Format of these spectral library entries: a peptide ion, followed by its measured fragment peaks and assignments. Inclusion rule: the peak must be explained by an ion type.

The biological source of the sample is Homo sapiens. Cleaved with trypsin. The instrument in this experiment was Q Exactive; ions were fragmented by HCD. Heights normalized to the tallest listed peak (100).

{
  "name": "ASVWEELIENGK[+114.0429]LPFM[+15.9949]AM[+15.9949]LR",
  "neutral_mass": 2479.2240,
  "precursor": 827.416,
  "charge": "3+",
  "ions": [[102.06,9.9,"immonium E"],[120.08,49.8,"immonium F"],[131.08,8.9,"a2"],[159.08,16.8,"b2"],[159.09,95.5,"immonium W"],[175.12,36.0,"y1"],[199.18,19.5,"internal LI-CO"],[215.14,20.6,"internal EL-CO"],[227.18,13.3,"internal LI"],[240.13,50.6,"b3-H2O"],[243.13,16.7,"internal EL"],[245.13,8.2,"y4-NH3 2+"],[258.15,10.8,"b3"],[258.16,11.7,"internal VW-CO"],[259.09,14.6,"internal EE"],[286.16,14.5,"internal VW"],[288.20,11.9,"y2"],[316.13,25.3,"internal WE"],[372.18,16.6,"internal EEL"],[413.25,13.5,"internal GK[+114.0429]L"],[414.21,12.9,"internal NGK[+114.0429]"],[417.22,13.5,"y7-CH4SO 2+"],[444.22,13.6,"b4"],[445.17,25.6,"internal WEE"],[449.22,44.1,"y7 2+"],[506.28,12.9,"y4"],[527.29,13.4,"internal NGK[+114.0429]L"],[558.26,8.5,"internal WEEL"],[589.31,10.3,"y5-CH4SO"],[653.31,12.2,"y5"],[736.39,11.6,"y6-CH4SO"],[800.38,11.3,"y6"],[833.44,100.0,"y7-CH4SO"],[897.43,93.8,"y7"],[946.52,22.4,"y8-CH4SO"],[1010.52,20.1,"y8"]]
}
Confidence: almost certain, 99%

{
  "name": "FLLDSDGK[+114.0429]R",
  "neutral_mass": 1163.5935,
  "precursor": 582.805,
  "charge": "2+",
  "ions": [[120.08,100.0,"immonium F"],[175.12,8.0,"y1"],[233.17,48.9,"a2"],[261.16,20.6,"b2"],[474.28,15.2,"y3"],[576.30,3.4,"b5"],[676.34,19.1,"y5"],[748.35,16.7,"b7"],[791.37,20.7,"y6"],[904.45,24.1,"y7"]]
}
Confidence: almost certain, 99%

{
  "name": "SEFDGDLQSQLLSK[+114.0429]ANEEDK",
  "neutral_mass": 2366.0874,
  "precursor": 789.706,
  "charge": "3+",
  "ions": [[101.07,8.0,"immonium Q"],[102.06,6.8,"immonium E"],[120.08,71.2,"immonium F"],[129.10,9.7,"y1-H2O"],[130.09,7.3,"y1-NH3"],[147.11,13.9,"y1"],[173.13,3.7,"internal LS-CO"],[189.09,95.2,"a2"],[198.09,4.6,"internal QS-H2O"],[199.07,6.0,"b2-H2O"],[199.18,6.6,"internal LL-CO"],[201.12,5.8,"internal LS"],[216.10,13.5,"internal QS"],[217.08,100.0,"b2"],[227.18,3.5,"internal LL"],[235.11,9.6,"internal FD-CO"],[242.15,11.3,"internal LQ"],[262.14,13.2,"y2"],[263.10,13.7,"internal FD"],[286.14,6.4,"internal GDL"],[288.08,15.1,"internal DGD"],[320.13,3.4,"internal FDG"],[329.18,6.8,"internal LQS"],[364.15,4.0,"b3"],[373.17,9.7,"y3-H2O"],[391.18,5.9,"y3"],[401.17,7.9,"internal DGDL"],[435.15,11.6,"internal FDGD"],[517.74,4.0,"y8 2+"],[520.23,6.1,"y4"],[634.27,12.8,"y5"],[705.31,25.0,"y6"],[793.89,3.9,"y13-NH3 2+"],[947.45,9.1,"y7"],[1034.48,30.0,"y8"],[1147.56,17.3,"y9"],[1260.65,9.7,"y10"],[1475.74,9.4,"y12"]]
}
Confidence: almost certain, 99%